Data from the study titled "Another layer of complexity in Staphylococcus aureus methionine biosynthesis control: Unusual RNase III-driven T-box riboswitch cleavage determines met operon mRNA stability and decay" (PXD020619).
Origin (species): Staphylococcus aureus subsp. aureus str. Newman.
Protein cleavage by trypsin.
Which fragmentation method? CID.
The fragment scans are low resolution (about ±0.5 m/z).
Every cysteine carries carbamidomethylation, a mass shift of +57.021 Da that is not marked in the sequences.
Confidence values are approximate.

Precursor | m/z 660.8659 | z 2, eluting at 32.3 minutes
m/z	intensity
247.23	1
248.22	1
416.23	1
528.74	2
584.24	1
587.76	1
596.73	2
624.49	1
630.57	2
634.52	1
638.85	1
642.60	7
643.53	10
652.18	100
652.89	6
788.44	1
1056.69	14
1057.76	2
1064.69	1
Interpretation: QK[Label:13C(6)15N(2)]PNTSQLGFGK[Label:13C(6)15N(2)]
ID confidence: moderate, 80%
Close rivals: none of these (very low, 20%)
Precursor neutral mass: 1319.717 Da
Fragment annotation:
247.23	1	?
248.22	1	?
416.23	1	y4
528.74	2	y10++
584.24	1	?
587.76	1	?
596.73	2	y11++
624.49	1	?
630.57	2	?
634.52	1	?
638.85	1	?
642.60	7	?
643.53	10	?
652.18	100	parent-H2O++
652.89	6	?
788.44	1	?
1056.69	14	y10
1057.76	2	y10 isotope
1064.69	1	?